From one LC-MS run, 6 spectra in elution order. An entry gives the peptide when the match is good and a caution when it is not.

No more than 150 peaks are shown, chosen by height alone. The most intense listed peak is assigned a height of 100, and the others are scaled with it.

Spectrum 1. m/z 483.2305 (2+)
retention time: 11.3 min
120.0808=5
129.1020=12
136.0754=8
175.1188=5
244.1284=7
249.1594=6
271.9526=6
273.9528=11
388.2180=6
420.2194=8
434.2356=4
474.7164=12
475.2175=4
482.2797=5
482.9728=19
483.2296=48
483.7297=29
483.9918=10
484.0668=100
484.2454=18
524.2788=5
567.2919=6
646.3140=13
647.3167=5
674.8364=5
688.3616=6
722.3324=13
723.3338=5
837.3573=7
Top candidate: unidentified

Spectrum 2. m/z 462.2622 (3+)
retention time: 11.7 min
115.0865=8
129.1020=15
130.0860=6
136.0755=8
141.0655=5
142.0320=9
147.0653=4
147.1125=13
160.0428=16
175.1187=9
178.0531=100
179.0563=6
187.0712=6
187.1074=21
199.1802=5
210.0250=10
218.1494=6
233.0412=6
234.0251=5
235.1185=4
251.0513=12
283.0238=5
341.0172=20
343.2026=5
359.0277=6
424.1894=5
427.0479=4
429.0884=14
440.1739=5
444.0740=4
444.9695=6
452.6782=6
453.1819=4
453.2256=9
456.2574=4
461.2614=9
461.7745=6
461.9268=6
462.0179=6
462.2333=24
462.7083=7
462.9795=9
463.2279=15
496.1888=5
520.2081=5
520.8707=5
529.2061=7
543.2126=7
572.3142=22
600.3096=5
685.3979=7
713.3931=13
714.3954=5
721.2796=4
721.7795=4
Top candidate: none found

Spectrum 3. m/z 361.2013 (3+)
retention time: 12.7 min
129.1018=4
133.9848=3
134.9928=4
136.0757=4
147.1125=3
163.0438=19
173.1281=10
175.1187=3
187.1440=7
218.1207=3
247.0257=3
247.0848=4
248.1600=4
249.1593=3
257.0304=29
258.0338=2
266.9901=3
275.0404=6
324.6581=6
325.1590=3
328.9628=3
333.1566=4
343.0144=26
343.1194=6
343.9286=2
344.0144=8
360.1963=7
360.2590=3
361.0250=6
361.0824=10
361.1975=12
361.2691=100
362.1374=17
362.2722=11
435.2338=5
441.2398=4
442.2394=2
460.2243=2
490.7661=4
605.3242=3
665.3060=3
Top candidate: unassigned

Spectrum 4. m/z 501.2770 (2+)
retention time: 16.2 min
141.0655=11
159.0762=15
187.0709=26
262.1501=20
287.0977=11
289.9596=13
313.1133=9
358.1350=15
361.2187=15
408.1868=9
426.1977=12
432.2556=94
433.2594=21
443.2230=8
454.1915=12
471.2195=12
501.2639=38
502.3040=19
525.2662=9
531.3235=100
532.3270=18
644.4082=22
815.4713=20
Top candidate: no reliable match
Part of the spectrum fits: ADGNLVAVSR [z=2] - b2+ 187.0709, y2+ 262.1501, b4+ 358.1350, y3+ 361.2187, y4+ 432.2556, b5+ 471.2195, y5+ 531.3235, y6+ 644.4082, y8+ 815.4713

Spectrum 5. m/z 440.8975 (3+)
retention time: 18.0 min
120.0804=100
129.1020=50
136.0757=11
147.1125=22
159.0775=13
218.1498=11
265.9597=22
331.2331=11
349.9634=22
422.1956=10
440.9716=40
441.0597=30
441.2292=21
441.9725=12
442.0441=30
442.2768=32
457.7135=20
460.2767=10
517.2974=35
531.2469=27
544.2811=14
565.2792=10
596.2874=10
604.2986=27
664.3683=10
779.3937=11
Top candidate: IKNGEDFGELAK, probability 0.99
Calculated monoisotopic mass: 1319.6721 Da; Precursor mass error: -1.1 ppm; Matched intensity: 51%; Order taken from the database: K2-E5
Fragment ions:
imm. F	120.0804
y1-H2O+	129.1020
y1+	147.1125
y2+	218.1498
y3+	331.2331
y4+	460.2767
y5+	517.2974
y10-H2O++	531.2469
y11++	604.2986
y6+	664.3683
y7+	779.3937

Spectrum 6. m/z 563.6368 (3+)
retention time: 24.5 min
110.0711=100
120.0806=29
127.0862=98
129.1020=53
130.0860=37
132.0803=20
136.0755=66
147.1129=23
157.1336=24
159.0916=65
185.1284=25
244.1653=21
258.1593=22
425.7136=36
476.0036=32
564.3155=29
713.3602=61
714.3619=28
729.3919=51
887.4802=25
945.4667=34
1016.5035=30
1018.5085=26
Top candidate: unknown

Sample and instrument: Recorded for this sample: material: biological traces on historical clothing; extract: SDS-PAGE single band, trypsin digest. The digest was prepared with trypsin. Instrument = Orbitrap Astral.